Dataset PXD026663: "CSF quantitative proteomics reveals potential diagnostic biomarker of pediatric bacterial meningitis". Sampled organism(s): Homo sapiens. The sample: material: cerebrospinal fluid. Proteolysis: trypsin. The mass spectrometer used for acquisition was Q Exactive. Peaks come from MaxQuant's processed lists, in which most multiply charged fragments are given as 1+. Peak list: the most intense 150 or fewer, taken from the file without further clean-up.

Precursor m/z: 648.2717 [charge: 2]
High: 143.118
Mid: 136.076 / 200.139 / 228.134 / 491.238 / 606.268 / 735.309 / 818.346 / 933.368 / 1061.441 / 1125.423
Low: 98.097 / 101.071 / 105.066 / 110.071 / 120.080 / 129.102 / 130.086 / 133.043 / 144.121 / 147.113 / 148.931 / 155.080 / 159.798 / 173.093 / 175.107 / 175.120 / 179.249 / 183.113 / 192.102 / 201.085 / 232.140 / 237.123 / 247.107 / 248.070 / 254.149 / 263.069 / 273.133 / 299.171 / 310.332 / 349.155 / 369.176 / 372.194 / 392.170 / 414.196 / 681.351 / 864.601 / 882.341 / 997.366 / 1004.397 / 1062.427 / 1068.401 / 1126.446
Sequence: [Carbamidomethyl]-LGADM[Oxidation]EDVC[Carbamidomethyl]GR
Certainty: 0.85
Close rivals: something unlisted (0.15)
Molecular formula: C49H82N16O21S2; Theoretical neutral mass: 1294.5282 Da; Error: +0.5 ppm; Intensity explained: 65%; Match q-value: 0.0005; Neutral mass: 1294.529 Da; Residues whose order the peaks leave open: none
Interpreted peaks: 133.043 imm(C(cam)), 143.118 a1, 144.121 a1 13C, 175.120 y1, 200.139 a2, 228.134 b2, 232.140 y2, 263.069 internal-DM[Oxidation], 299.171 b3, 392.170 y3, 414.196 b4, 491.238 y4, 606.268 y5, 735.309 y6, 818.346 y7-CH4SO, 882.341 y7, 933.368 y8-CH4SO, 997.366 y8, 1068.401 y9, 1125.423 y10